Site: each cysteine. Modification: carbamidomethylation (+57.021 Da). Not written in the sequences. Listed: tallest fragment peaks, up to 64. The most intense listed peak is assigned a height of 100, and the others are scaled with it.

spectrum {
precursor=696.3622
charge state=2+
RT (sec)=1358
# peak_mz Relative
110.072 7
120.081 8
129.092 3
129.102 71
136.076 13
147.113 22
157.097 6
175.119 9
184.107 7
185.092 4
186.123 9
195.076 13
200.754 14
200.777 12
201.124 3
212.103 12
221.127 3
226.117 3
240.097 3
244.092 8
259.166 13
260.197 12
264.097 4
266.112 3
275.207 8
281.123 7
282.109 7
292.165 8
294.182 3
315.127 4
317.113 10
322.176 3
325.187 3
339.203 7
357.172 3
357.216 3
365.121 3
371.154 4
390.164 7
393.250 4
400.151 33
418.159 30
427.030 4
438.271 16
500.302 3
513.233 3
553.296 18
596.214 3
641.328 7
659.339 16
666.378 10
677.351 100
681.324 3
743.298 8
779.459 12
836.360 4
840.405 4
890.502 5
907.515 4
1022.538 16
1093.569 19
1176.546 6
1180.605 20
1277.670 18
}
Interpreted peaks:
147.113 y1
275.207 y2
438.271 y3
553.296 y4
666.378 y5
779.459 y6
907.515 y7
1022.538 y8
1093.569 y9
1180.605 y10
1277.670 y11
212.103 b2
129.102 y1-H2O
890.502 y7-NH3
195.076 b2-NH3
281.123 b3-H2O
282.109 b3-NH3
184.107 a2
315.127 int. ADQ
357.172 int. DQL
371.154 int. PSAD
136.076 immonium Y
Top candidate: NPSADQLIDYKK
ID confidence: confident
Formula: C61H98N16O21
Calculated monoisotopic mass: 1390.7092 Da
Error: +0.4 ppm
Bond coverage: 11 of 11
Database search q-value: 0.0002
Protein: Catalase (Cat, A0A7M7L745)
Protein positions: 91-102
Protein's organism: Apis mellifera
Neutral mass: 1390.710 Da
Order not shown by the fragments: none

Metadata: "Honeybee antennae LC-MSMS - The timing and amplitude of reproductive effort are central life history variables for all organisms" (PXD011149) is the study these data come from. The biological source of the sample is Apis mellifera. Nurse bee antennae homogenized in liquid nitrogen, urea/thiourea/CHAPS lysis, trypsin digestion, high pH reversed-phase fractionation into 7 fractions; nano-LC-MS/MS on Q Exactive HF with EASY-nLC 1200; label-free quantification in PEAKS. Proteins were subjected to digestion with trypsin.